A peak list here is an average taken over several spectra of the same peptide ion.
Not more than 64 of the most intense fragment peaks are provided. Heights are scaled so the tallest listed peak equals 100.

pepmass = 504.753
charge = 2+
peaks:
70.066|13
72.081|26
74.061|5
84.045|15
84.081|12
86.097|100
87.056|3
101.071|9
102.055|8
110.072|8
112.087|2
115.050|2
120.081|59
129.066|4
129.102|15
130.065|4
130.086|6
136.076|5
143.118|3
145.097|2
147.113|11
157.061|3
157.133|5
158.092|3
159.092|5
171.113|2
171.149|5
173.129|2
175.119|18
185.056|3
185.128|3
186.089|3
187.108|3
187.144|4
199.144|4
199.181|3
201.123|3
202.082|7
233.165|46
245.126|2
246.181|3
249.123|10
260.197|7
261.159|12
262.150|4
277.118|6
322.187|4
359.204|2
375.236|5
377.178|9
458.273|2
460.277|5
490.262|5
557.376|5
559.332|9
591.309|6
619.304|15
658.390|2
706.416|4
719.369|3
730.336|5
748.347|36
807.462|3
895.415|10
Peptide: LFEDELSR
P(correct): 0.99
PTMs: none | Elemental formula: C44H69N11O16 | Theoretical neutral mass: 1007.4924 Da | Matched intensity: 59% | Bond coverage: 6 of 7 | Order taken from the database: D4-E5
Annotation:
- E-18 immonium, 84.045
- L/I immonium, 86.097
- E immonium, 102.055
- R-17 immonium, 112.087
- F immonium, 120.081
- y1-17, 158.092
- internal-LS-28, 173.129
- y1, 175.119
- internal-LS, 201.123
- a2, 233.165
- y2-17, 245.126
- internal-FE-28, 249.123
- b2, 261.159
- y2, 262.150
- internal-FE, 277.118
- y3, 375.236
- y5, 619.304
- y6-18, 730.336
- y6, 748.347
- y7, 895.415

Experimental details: In terms of species, the sample is from Escherichia coli. These are HCD spectra.